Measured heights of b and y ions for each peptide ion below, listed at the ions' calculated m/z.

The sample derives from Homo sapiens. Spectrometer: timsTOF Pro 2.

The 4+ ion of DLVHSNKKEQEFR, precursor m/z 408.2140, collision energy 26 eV
226.119 951 y3++
322.187 444 y2
451.230 523 y3
552.278 396 b5
579.289 999 y4
583.302 412 y9++
590.309 206 b10++
651.831 412 y10++
708.331 983 y5
836.426 571 y6
964.521 967 y7
1165.596 476 y9

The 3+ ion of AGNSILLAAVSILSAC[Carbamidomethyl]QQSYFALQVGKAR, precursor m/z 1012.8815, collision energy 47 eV
330.141 166 b4
431.272 566 y4
556.309 999 b6
658.399 749 y6
771.484 366 y7
910.536 200 b10
963.996 433 y17++
1020.538 666 y18++
1064.054 383 y19++
1113.589 166 y20++
1149.107 166 y21++
1184.626 350 y22++
1297.710 999 y24++
1655.832 416 y14

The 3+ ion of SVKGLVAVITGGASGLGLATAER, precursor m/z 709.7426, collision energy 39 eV
377.745 315 b8++
476.246 618 y4
484.811 302 b10++
485.308 670 b5
547.283 894 y5
577.351 263 b13++
584.377 631 b6
655.414 999 b7
660.367 145 y6
717.389 631 y7
754.482 933 b8
830.473 592 y8
867.566 197 b9
887.495 329 y9
974.527 289 y10
1045.564 158 y11
1102.585 381 y12
1153.694 579 b13
1159.607 855 y13
1260.654 276 y14
1373.738 145 y15

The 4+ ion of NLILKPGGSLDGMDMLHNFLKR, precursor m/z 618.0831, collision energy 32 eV
341.218 549 b3
407.738 549 y6++
454.302 483 b4
529.800 296 y8++
563.366 571 y4
587.313 801 y9++
677.409 252 y5
681.344 999 y11++
738.858 132 y12++
814.468 220 y6
867.427 648 y15++
880.525 285 b9
895.937 263 y16++
944.464 758 y17++
1008.511 220 y18++
1058.593 230 y8
1108.636 285 b11
1173.620 110 y9
1361.682 340 y11
1476.709 110 y12

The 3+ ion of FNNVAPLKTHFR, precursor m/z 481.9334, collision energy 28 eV
322.187 588 y2
344.698 999 y5++
376.162 568 b3
449.767 206 y7++
459.246 588 y3
485.285 108 y8++
560.294 539 y4
635.341 206 b11++
688.389 98 y5
801.473 98 y6
898.526 206 y7
969.563 372 y8

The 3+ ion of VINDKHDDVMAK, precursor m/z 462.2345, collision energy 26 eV
349.190 262 y3
448.259 107 y4
518.757 310 b9++
563.286 271 y5
586.772 582 y10++
643.314 388 y11++
678.313 223 y6
815.372 999 y7
937.437 514 b8
1172.536 291 y10